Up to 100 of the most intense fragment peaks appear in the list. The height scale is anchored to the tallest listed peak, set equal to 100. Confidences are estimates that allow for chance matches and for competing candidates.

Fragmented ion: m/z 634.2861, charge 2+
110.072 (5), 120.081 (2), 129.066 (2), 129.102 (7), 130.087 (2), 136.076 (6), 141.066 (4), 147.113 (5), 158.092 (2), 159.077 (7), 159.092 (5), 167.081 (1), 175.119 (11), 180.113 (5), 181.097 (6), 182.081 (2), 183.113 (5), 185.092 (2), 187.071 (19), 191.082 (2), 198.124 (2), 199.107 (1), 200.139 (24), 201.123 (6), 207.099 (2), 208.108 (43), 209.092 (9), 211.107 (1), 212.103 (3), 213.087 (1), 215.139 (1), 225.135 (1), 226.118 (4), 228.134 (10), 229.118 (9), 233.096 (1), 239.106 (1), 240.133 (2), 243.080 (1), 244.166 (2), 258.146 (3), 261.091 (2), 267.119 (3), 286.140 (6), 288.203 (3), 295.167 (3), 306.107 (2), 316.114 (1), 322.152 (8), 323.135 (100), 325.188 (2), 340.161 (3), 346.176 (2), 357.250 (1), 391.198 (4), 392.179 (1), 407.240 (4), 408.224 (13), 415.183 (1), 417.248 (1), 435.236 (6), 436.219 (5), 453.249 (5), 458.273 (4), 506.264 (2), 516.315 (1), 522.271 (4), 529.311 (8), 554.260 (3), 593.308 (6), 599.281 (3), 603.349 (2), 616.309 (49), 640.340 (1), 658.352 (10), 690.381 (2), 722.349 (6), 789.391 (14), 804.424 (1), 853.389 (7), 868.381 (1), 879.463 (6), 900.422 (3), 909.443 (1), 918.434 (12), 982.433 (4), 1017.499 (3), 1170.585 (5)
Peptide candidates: {"GEVEMEASIM[Oxidation]R": "99%"}
Mods: oxidation on M10
Chemical formula: C50H86N14O20S2
Bonds covered: 9 of 10
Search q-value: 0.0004
Measured neutral mass: 1266.558 Da
Order taken from the database: G1-E2
Peaks accounted for:
ion	m/z
b2	187.071
y7-CH4SO	789.391
y8-CH4SO	918.434
y1	175.119
y6-CH4SO	658.352
y5-CH4SO	529.311
y2	322.152
y7	853.389
a2	159.077
y5	593.308
y3	435.236
y6	722.349
b3	286.140
y8	982.433
y4-CH4SO	458.273
y4	522.271
y9-CH4SO	1017.499
a3	258.146
y1-NH3	158.092
b4	415.183

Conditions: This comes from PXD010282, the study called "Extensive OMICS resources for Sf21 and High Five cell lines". Organisms in this study: Spodoptera frugiperda and Trichoplusia ni. Conditions of this sample: strain: Sf21; material: cells; extract: tryptic peptides, high pH reversed-phase prefractionated; method: MaxQuant Andromeda peak list, HCD FTMS. Enzyme used for proteolysis: trypsin. These are deconvoluted peaks, so an ion of higher charge, the precursor included, can appear at its 1+ m/z.